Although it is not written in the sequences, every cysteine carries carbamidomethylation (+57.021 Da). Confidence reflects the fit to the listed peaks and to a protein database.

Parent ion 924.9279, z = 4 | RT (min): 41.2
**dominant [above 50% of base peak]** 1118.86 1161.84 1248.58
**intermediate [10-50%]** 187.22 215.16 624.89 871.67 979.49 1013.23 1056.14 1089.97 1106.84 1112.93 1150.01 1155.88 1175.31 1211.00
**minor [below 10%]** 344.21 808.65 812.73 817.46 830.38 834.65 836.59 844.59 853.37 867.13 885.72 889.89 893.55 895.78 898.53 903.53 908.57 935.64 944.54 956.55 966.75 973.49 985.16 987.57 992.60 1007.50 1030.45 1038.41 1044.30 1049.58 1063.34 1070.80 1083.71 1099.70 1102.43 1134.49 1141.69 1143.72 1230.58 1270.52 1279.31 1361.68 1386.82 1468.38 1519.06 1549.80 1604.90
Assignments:
mz,ion
1038.41,y8
1248.58,y10
624.89,y10^2+
1361.68,y11
1549.80,y13
956.55,y17^2+
985.16,y18^2+
1063.34,y20^2+
1106.84,y21^2+
1175.31,y22^2+
1211.00,y23^2+
1279.31,y24^2+
1386.82,y26^2+
1468.38,y27^2+
979.49,y27^3+
1056.14,y29^3+
1089.97,y30^3+
1118.86,y31^3+
1161.84,y32^3+
215.16,b2
344.21,b3
836.59,b15^2+
893.55,b17^2+
1134.49,y9-NH3
1230.58,y10-H2O
1083.71,y30-H2O^3+
187.22,a2
1013.23,y19^2+ or y28^3+
1112.93,y31-H2O^3+ or y31-NH3^3+
1155.88,y32-H2O^3+ or y32-NH3^3+
Proposed peptide: TIESTETYSQHAHSVGGSSSTSTIPICRTSEEEK
Chance of being right: 99%
Elemental formula: C151H242N44O62S
Monoisotopic mass: 3695.6857 Da
Mass error: -0.9 ppm
Intensity explained: 75%
Cleavages seen: 18 of 33
Protein match: Sorbin and SH3 domain-containing protein 2 isoform X1 (SORBS2, A0ABM5GIG9)
Protein positions: 498-531
Precursor neutral mass: 3695.682 Da
Order not fixed by the main ion series: T1-I2, E6-T7, S9-Q10, S18-T21, S22-T23, P25-I26, C27-K34

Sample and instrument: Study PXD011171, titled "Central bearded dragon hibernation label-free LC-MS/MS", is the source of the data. Derived from Pogona vitticeps. Protease for the digest: trypsin. The instrument in this experiment was Orbitrap Fusion Lumos. Fragment masses are of low resolution, good to about 0.5 m/z.